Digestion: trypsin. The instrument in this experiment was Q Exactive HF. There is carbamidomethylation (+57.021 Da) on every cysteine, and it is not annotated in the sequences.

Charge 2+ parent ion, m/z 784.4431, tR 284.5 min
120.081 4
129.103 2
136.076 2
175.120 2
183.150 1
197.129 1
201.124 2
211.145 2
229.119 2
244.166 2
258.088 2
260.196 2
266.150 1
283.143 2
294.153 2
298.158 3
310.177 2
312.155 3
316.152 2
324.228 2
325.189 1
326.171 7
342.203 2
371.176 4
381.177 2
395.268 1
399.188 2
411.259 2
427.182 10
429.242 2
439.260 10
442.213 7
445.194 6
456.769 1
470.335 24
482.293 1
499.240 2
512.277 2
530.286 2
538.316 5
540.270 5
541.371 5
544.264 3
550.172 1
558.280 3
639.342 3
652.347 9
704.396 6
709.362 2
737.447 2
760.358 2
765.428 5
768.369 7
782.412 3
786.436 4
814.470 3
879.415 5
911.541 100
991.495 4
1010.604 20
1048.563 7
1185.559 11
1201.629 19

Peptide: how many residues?
Number of residues: 14.

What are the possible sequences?
ESLDLVPCLAPLLK (99%)

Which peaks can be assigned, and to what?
{"129.103": "y1-H2O", "183.150": "PL-CO internal", "197.129": "VP internal", "201.124": "SL internal", "211.145": "PL internal", "229.119": "LD internal", "260.196": "y2", "312.155": "b3-H2O", "316.152": "SLD internal", "324.228": "PLL internal", "342.203": "LDL internal", "371.176": "PCL internal", "395.268": "LAPL internal", "427.182": "b4-H2O", "442.213": "PCLA internal", "445.194": "b4", "470.335": "y4", "530.286": "a5", "540.270": "b5-H2O", "541.371": "y5", "558.280": "b5", "639.342": "b6-H2O", "652.347": "PCLAPL internal", "911.541": "y8", "1010.604": "y9"}

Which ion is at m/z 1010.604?
The ion y9 accounts for m/z 1010.604: the last 9 residues (VPCLAPLLK), charge 1+.

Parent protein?
TPR domain-containing protein (BN1205_002380, B6KHF9, Toxoplasma gondii), residues 933 to 946.

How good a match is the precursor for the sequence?
The theoretical m/z is 784.4418, which gives an error of +1.6 ppm.